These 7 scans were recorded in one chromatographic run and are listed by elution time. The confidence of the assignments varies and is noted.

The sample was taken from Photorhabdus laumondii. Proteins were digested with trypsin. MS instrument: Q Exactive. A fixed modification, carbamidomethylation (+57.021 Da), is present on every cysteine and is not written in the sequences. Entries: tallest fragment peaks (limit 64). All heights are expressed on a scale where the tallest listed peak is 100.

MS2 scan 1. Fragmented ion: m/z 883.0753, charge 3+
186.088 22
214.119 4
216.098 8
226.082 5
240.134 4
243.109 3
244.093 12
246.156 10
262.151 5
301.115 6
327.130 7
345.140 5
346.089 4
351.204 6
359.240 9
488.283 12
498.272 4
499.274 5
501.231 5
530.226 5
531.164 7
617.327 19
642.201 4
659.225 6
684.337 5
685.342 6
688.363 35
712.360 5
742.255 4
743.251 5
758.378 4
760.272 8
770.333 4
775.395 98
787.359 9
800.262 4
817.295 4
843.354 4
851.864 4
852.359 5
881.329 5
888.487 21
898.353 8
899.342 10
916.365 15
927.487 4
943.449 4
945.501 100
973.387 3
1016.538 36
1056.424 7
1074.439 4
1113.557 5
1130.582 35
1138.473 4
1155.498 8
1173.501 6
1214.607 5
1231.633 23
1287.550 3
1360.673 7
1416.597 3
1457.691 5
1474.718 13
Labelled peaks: none
Rank 1: no confident match

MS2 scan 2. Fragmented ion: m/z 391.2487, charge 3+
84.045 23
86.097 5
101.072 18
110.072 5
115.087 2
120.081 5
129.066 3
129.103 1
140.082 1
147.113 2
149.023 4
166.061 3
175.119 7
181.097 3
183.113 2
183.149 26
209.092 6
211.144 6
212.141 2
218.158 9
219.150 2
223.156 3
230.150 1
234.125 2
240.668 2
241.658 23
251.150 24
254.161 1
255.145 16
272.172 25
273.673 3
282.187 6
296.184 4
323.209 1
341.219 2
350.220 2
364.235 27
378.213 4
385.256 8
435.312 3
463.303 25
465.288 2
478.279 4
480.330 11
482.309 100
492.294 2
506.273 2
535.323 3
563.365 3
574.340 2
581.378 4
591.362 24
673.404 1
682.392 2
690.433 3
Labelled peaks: none
Rank 1: unknown

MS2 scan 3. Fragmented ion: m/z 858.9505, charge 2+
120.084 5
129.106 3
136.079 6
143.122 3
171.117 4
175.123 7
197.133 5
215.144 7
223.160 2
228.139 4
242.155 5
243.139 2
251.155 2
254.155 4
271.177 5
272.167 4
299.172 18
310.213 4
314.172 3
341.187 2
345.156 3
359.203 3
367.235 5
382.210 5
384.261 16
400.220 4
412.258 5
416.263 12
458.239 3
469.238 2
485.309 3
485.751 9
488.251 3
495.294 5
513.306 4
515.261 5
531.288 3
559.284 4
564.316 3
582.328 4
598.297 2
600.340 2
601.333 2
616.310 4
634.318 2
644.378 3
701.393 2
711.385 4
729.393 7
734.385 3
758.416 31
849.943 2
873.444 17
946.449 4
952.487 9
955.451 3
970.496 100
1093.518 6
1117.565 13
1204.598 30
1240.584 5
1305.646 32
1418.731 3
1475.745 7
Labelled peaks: none
Rank 1: unassigned
Part of the spectrum fits: AGIGLTSFPNNLDQLR, 2+, precursor 858.46. Ions: b4 at 299.172 | b5 at 412.258 | y3 at 416.263 | b6 at 513.306 | y4 at 531.288 | b7 at 600.340 | y5 at 644.378 | y6 at 758.416

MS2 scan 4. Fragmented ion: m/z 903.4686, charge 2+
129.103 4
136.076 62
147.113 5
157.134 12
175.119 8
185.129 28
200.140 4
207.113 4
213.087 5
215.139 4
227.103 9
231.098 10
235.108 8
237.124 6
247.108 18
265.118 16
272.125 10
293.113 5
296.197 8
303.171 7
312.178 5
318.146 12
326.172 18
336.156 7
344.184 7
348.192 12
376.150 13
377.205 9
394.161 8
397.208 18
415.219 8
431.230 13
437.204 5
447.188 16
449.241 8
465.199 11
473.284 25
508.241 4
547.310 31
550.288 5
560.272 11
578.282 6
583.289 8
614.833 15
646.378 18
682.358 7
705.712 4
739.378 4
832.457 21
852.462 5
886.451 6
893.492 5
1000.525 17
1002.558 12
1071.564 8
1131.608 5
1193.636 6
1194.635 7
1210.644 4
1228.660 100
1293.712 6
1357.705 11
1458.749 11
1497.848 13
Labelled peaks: none
Rank 1: none found

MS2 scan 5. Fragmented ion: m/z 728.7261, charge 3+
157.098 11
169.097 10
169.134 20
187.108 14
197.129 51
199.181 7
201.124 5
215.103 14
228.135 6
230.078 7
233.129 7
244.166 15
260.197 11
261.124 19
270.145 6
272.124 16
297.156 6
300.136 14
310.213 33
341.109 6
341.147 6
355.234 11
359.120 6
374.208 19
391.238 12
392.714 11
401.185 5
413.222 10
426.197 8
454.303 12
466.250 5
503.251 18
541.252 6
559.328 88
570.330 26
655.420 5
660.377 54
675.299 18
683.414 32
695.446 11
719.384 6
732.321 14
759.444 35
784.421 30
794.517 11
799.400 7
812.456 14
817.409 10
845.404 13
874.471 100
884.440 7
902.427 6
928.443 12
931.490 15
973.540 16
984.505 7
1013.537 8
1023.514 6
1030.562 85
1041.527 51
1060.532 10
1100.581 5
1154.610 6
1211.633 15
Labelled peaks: none
Rank 1: no peptide assigned

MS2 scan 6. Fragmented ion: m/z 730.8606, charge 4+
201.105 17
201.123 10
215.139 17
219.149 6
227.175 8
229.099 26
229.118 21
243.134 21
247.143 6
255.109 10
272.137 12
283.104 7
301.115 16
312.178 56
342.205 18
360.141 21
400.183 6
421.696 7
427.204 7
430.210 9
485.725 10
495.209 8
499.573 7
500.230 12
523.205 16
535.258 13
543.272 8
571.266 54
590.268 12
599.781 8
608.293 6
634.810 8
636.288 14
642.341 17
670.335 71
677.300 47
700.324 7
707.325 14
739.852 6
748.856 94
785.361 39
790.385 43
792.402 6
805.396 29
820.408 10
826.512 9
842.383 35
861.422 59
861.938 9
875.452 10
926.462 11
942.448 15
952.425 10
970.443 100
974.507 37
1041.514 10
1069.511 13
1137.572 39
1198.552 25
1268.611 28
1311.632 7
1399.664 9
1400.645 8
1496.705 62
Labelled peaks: none
Rank 1: unassigned
Part of the spectrum fits: DRPMAVNGQVEILPMMYLALSYDHR, 4+, precursor 730.62. Ions: b2 at 272.137 | y2 at 312.178 | y3 at 427.204 | b4 at 500.230 | b5 at 571.266 | y4 at 590.268 | b6 at 670.335 | y5 at 677.300 | y6 at 790.385 | y7 at 861.422 | y8 at 974.507 | y9 at 1137.572 | y10 at 1268.611 | y11 at 1399.664 | y12 at 1496.705

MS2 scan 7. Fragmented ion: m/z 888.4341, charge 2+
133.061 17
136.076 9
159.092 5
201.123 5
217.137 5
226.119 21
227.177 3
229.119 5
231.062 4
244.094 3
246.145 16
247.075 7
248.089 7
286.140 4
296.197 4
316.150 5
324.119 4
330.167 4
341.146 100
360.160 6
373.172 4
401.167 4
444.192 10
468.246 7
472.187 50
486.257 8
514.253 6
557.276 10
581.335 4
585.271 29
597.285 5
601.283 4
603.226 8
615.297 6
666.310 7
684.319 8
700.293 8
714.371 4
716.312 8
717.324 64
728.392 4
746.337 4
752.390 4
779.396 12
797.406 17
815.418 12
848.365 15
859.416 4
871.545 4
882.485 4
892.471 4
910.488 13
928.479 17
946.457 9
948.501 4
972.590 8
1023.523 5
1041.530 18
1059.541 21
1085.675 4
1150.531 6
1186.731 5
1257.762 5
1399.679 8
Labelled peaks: none
Rank 1: no confident match